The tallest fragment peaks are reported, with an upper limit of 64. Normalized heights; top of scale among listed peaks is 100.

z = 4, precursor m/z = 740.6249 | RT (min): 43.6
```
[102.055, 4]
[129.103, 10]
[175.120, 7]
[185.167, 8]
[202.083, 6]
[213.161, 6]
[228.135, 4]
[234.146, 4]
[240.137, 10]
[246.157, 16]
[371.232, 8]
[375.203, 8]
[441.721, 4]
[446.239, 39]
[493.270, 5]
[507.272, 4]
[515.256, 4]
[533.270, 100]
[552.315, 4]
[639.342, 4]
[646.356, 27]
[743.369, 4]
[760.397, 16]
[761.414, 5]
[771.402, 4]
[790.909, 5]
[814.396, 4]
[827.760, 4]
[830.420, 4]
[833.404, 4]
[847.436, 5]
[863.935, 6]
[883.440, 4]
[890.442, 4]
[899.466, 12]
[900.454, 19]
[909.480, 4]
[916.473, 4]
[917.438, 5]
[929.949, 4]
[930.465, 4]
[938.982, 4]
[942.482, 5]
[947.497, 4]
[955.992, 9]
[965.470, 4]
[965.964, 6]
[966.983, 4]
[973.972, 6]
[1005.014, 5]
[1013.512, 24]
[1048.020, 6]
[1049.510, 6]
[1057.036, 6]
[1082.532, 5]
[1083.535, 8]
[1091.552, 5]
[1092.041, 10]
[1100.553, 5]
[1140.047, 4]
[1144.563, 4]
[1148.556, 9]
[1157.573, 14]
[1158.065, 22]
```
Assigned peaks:
mz,ion
175.120,y1
246.157,y2
375.203,y3
446.239,y4
533.270,y5
646.356,y6
760.397,y7
847.436,y8
1049.510,y10
973.972,y18++
371.232,b3
771.402,b8
900.454,b9
1013.512,b10
507.272,b10++
863.935,b16++
899.466,b17++
955.992,b18++
1057.036,b20++
1100.553,b21++
1157.573,b22++
515.256,y5-H2O
743.369,y7-NH3
830.420,y8-NH3
917.438,y9-NH3
1144.563,y11-H2O
929.949,y17-NH3++
965.470,y18-NH3++
240.137,b2-H2O
552.315,b6-H2O
639.342,b7-H2O
441.721,b9-H2O++
890.442,b17-H2O++
947.497,b18-NH3++
1005.014,b19-NH3++
1048.020,b20-H2O++
1091.552,b21-H2O++
1092.041,b21-NH3++
1148.556,b22-H2O++
102.055,a1
202.083,internal SN
228.135,internal NL
965.964,y18-NH3++ M+1
1158.065,b22++ M+1
Rank 1: EKLGAASNELAQMVHFALDSSNLSAEAR
Confidence: almost certain, 99%
Elemental formula: C125H203N37O44S | Share of listed intensity explained: 83% | Bond coverage: 15 of 27 | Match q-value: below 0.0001 | Protein match: Peptidoglycan-associated lipoprotein (pal, A0A4V0YR22) | Protein positions: 54-81 | Neutral mass: 2958.470 Da | Residues the ladder does not order: E1-L3, G4-N8, A11-F16, D19-S20

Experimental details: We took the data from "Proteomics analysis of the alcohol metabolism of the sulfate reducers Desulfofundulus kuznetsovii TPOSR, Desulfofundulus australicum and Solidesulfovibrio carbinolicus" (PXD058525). The enzyme used for digestion was trypsin. Precursors were fragmented using HCD; instrument: Orbitrap Exploris 480.